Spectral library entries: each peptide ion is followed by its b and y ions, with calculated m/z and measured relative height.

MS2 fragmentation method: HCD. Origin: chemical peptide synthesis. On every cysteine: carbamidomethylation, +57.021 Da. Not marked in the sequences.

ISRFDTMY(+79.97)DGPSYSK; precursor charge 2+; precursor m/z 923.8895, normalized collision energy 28
BEGIN PEAKS
147.113 <18.01> = y1
234.145 <50.00> = y2
397.208 <18.99> = y3
581.293 <16.00> = y5
619.320 <38.99> = b5
638.314 <100.00> = y6
753.341 <9.00> = y7
1094.438 <7.00> = b8
1209.465 <75.98> = b9
1228.459 <22.00> = y10
1266.486 <31.01> = b10
1450.571 <7.00> = b12
END PEAKS

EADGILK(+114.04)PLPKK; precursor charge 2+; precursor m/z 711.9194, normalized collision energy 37
BEGIN PEAKS
147.113 <14.00> = y1
201.087 <6.00> = b2
275.208 <13.00> = y2
316.114 <2.00> = b3
372.261 <100.00> = y3
373.135 <11.00> = b4
469.313 <7.00> = y7++
485.345 <10.00> = y4
486.219 <7.00> = b5
582.397 <77.00> = y5
599.304 <2.00> = b6
824.535 <32.01> = y6
841.441 <2.00> = b7
937.619 <37.99> = y7
1050.703 <5.00> = y8
1107.725 <9.00> = y9
1222.752 <7.00> = y10
END PEAKS

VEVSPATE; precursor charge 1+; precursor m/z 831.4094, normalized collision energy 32
BEGIN PEAKS
148.060 <4.00> = y1
229.118 <21.00> = b2
249.108 <28.00> = y2
328.187 <9.00> = b3
415.219 <11.00> = b4
417.198 <100.00> = y4
504.230 <18.01> = y5
512.271 <5.00> = b5
END PEAKS

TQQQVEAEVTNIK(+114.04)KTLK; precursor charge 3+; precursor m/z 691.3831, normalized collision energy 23
BEGIN PEAKS
147.113 <3.00> = y1
230.114 <45.00> = b2
358.172 <7.00> = b3
361.245 <1.00> = y3
486.231 <4.00> = b4
530.330 <1.00> = y8++
579.864 <2.00> = y9++
585.299 <3.00> = b5
644.385 <2.00> = y10++
679.904 <6.00> = y11++
714.342 <1.00> = b6
731.477 <2.00> = y5
744.425 <17.00> = y12++
793.959 <20.00> = y13++
857.989 <33.01> = y14++
922.018 <100.00> = y15++
958.604 <1.00> = y7
1059.652 <1.00> = y8
END PEAKS

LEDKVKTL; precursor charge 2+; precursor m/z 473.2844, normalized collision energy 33
BEGIN PEAKS
132.102 <35.42> = y1
233.150 <60.40> = y2
243.134 <85.40> = b2
352.221 <25.00> = y6++
357.213 <6.25> = b6++
358.161 <22.91> = b3
361.245 <75.00> = y3
407.737 <79.15> = b7++
416.742 <33.33> = y7++
460.313 <35.42> = y4
486.256 <18.75> = b4
585.324 <72.90> = b5
588.408 <33.33> = y5
703.435 <100.00> = y6
713.419 <18.75> = b6
814.467 <35.42> = b7
832.477 <83.35> = y7
END PEAKS

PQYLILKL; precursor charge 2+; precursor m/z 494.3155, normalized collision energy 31
BEGIN PEAKS
132.102 <18.01> = y1
226.119 <100.00> = b2
260.197 <68.99> = y2
373.281 <27.00> = y3
389.182 <75.00> = b3
502.266 <96.00> = b4
615.350 <75.98> = b5
728.434 <29.00> = b6
762.512 <33.01> = y6
890.571 <18.99> = y7
END PEAKS

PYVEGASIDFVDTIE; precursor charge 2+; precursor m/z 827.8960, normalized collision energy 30
BEGIN PEAKS
148.060 <28.00> = y1
261.123 <20.00> = b2
261.145 <37.01> = y2
360.192 <21.00> = b3
489.234 <24.00> = b4
546.256 <9.00> = b5
617.293 <37.99> = b6
704.325 <26.00> = b7
817.409 <14.00> = b8
932.436 <100.00> = b9
1079.504 <42.99> = b10
1178.573 <17.00> = b11
1293.600 <18.01> = b12
END PEAKS

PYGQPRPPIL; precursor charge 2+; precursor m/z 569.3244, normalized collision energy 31
BEGIN PEAKS
132.102 <6.00> = y1
261.123 <20.00> = b2
318.145 <14.00> = b3
398.709 <7.00> = b7++
439.292 <12.00> = y4
446.203 <14.00> = b4
447.235 <5.00> = b8++
503.777 <6.00> = b9++
692.445 <74.02> = y6
699.357 <4.00> = b6
820.504 <7.00> = y7
877.525 <100.00> = y8
1040.589 <50.00> = y9
END PEAKS

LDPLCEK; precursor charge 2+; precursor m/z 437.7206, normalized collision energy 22
BEGIN PEAKS
229.118 <36.01> = b2
323.665 <100.00> = y5++
381.179 <3.00> = y6++
436.186 <3.00> = y3
549.270 <3.00> = y4
646.323 <73.00> = y5
761.350 <7.00> = y6
END PEAKS